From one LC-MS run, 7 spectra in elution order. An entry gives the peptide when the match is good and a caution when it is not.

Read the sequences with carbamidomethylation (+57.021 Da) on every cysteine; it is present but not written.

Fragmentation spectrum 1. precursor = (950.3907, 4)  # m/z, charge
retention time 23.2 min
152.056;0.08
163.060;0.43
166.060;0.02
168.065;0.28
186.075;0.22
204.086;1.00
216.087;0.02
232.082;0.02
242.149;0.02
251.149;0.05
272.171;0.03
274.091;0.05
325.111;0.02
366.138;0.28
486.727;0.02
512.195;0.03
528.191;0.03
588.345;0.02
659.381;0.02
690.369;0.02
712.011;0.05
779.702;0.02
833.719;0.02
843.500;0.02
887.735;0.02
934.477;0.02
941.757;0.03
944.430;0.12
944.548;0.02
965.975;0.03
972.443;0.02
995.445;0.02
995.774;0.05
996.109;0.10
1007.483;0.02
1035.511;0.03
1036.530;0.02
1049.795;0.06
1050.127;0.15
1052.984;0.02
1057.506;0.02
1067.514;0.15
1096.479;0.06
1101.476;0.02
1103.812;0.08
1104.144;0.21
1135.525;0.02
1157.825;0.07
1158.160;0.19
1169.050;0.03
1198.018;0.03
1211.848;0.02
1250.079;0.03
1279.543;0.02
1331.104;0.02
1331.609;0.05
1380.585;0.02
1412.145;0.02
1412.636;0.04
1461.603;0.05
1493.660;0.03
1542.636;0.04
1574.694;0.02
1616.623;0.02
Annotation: nothing assigned
Proposed peptide: unassigned

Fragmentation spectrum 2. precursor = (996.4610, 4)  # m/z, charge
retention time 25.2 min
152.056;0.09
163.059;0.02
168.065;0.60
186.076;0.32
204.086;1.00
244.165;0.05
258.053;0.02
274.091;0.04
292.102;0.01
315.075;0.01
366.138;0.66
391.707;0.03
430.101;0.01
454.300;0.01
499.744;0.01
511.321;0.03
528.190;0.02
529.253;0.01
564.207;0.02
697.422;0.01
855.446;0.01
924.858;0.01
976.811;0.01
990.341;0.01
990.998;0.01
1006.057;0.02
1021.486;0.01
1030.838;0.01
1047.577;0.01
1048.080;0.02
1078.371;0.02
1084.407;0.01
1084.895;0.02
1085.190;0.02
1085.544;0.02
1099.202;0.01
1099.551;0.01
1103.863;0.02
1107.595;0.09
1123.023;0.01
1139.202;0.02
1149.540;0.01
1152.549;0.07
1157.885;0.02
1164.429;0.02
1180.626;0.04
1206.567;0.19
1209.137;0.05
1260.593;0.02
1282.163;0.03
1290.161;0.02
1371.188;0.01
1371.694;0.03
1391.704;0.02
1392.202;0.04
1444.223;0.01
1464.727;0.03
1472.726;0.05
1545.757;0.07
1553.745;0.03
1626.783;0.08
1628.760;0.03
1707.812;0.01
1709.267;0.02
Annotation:
* 204.086 = oxonium HexNAc
* 366.138 = oxonium HexHexNAc
* 168.065 = oxonium HexNAc-2H2O
* 186.076 = oxonium HexNAc-H2O
* 1107.595 = Y1²⁺
* 244.165 = y_2
* 1209.137 = Y2²⁺
* 1180.626 = Y1+Fuc²⁺
* 511.321 = y_5
* 1282.163 = Y2+Fuc²⁺
* 1371.694 = Y4²⁺ 13C
* 528.190 = oxonium Hex2HexNAc
* 1006.057 = Y0²⁺
* 1290.161 = Y3²⁺
* 697.422 = y_7
* 454.300 = y_4
* 1371.188 = Y4²⁺
Proposed peptide: KLHINHNNLTESVGPLPK, glycosylated (about 1972 Da of glycan, composition uncertain) [good, 90%]

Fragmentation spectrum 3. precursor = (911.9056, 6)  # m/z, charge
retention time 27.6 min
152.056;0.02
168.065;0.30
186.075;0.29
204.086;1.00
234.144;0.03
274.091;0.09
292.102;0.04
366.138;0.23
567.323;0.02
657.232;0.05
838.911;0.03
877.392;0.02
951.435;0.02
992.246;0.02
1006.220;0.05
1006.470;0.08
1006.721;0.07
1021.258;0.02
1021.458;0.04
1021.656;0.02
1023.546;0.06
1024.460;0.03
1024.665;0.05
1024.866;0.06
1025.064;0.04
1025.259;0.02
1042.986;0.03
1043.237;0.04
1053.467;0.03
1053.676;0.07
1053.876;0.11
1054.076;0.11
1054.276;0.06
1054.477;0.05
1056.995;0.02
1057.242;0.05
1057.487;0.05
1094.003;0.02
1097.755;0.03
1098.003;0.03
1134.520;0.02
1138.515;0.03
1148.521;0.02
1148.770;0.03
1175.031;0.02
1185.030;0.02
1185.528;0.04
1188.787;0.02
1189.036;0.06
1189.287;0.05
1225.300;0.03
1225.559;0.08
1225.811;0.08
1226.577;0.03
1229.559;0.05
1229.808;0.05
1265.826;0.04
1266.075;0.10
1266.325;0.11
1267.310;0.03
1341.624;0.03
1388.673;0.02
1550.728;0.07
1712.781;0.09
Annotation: nothing assigned
Proposed peptide: not identified

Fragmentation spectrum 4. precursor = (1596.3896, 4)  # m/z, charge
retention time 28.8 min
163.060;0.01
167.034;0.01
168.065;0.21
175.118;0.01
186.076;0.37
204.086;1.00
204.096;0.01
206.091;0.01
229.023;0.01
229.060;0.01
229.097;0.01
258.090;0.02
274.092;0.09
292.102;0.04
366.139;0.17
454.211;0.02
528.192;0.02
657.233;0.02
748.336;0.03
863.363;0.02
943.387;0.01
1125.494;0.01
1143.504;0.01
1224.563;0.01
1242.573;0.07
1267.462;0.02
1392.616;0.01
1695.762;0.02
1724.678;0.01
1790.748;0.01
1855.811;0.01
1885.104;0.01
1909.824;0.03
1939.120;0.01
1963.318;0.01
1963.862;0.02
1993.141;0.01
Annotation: nothing assigned
Proposed peptide: not identified

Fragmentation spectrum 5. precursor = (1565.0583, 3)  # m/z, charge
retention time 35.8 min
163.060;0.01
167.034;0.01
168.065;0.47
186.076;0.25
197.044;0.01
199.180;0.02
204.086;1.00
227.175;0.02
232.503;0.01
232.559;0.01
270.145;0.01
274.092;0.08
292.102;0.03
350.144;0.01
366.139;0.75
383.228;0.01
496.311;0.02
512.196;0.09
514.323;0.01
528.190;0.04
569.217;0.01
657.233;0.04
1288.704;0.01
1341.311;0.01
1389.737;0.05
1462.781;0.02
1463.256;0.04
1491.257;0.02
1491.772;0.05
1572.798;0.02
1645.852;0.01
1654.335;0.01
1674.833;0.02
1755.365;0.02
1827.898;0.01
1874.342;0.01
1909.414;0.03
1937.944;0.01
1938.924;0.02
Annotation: nothing assigned
Proposed peptide: unidentified

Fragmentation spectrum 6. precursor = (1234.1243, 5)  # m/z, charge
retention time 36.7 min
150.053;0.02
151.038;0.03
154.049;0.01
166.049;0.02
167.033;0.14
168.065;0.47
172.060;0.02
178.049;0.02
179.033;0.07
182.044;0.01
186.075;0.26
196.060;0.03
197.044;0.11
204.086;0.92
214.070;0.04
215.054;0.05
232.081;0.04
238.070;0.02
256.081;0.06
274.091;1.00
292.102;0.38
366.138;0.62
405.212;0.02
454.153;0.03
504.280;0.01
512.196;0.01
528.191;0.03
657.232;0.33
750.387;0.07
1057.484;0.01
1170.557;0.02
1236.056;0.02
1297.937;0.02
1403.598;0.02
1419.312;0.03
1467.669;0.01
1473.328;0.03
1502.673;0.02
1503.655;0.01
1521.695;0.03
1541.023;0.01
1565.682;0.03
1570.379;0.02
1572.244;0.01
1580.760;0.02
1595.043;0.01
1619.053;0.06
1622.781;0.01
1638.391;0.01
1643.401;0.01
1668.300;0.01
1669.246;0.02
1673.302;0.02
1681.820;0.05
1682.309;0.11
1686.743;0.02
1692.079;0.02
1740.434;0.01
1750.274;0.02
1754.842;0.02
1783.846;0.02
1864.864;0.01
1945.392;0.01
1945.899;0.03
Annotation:
* 274.091 = oxonium NeuAc-H2O
* 204.086 = oxonium HexNAc
* 366.138 = oxonium HexHexNAc
* 168.065 = oxonium HexNAc-2H2O
* 292.102 = oxonium NeuAc
* 657.232 = oxonium HexHexNAcNeuAc
* 186.075 = oxonium HexNAc-H2O
* 1682.309 = Y1²⁺ 13C
* 750.387 = y_7
* 1681.820 = Y1²⁺
* 1945.899 = Y4²⁺ 13C
* 528.191 = oxonium Hex2HexNAc
* 1403.598 = y_13
* 405.212 = b_3
* 1783.846 = y_17-H2O
* 1502.673 = y_14
* 1754.842 = Y1+Fuc²⁺
* 504.280 = b_4
* 512.196 = oxonium HexHexNAcFuc
* 1945.392 = Y4²⁺
* 1057.484 = y_9
Proposed peptide: YIQVVYLHNNN[Glycan:HexNAc5Hex6Fuc1NeuAc3]ISVVGSSDFCPPGHNTK [good, 90%]
Molecular formula: C255H397N47O126S; Calculated monoisotopic mass: 6165.5823 Da; Order not shown by the fragments: Y1-Q3, V5-V14, G16-D19, F20-C21, P22-K28

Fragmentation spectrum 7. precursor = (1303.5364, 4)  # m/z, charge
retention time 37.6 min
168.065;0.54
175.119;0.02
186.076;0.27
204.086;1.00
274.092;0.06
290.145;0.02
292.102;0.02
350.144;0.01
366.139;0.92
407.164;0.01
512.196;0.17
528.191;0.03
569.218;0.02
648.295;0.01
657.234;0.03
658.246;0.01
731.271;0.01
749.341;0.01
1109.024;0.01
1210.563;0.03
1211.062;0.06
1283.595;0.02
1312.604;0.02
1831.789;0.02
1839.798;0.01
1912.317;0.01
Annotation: nothing assigned
Proposed peptide: not identified

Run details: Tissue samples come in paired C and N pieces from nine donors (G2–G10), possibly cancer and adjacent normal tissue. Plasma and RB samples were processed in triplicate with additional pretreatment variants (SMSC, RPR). Digest: trypsin. Dissociation method: HCD.